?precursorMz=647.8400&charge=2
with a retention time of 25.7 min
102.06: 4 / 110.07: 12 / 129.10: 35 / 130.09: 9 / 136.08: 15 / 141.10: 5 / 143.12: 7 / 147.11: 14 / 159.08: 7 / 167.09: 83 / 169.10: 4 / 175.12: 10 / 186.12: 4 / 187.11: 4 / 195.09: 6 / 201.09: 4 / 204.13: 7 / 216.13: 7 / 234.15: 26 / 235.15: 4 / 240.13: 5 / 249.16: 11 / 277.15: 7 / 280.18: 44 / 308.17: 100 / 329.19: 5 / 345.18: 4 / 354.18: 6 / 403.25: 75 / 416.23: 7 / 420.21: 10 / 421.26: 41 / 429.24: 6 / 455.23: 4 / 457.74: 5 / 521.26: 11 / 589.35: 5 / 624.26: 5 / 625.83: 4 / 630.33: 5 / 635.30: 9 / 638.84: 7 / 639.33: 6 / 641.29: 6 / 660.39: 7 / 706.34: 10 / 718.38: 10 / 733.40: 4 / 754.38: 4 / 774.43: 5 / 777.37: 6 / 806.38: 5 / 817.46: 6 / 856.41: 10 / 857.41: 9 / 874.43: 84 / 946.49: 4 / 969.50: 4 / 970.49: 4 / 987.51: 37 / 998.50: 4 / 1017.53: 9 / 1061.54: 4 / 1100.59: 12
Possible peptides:
- H(+57.02)LIPAANTGESK, tentative
- (+57.02)-HLIPAANTGESK, tentative
These differ only in where the modification sits.
What each peak is under the best match: 102.06 [E immonium], 110.07 [H immonium], 129.10 [y1-18], 130.09 [y1-17], 141.10 [int PA-28], 147.11 [y1], 159.08 [int TG], 167.09 [a1], 169.10 [int PA], 216.13 [y2-18], 234.15 [y2], 240.13 [int PAA], 280.18 [a2], 308.17 [b2], 345.18 [y3-18], 354.18 [int PAAN], 403.25 [b3-18], 420.21 [y4], 421.26 [b3], 429.24 [b8-18^2], 457.74 [b9-18^2], 521.26 [y5], 589.35 [b5], 635.30 [y6], 638.84 [precursor-18^2], 639.33 [precursor-17^2], 660.39 [b6], 706.34 [y7], 774.43 [b7], 777.37 [y8], 856.41 [y9-18], 857.41 [y9-17], 874.43 [y9], 969.50 [y10-18], 970.49 [y10-17], 987.51 [y10], 1061.54 [b10], 1100.59 [y11]

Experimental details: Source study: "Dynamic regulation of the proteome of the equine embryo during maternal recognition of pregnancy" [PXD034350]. Organism of origin: Equus caballus. The sample: material: embryo (conceptus). Protein cleavage by trypsin. Fragmentation: HCD; instrument: Q Exactive HF.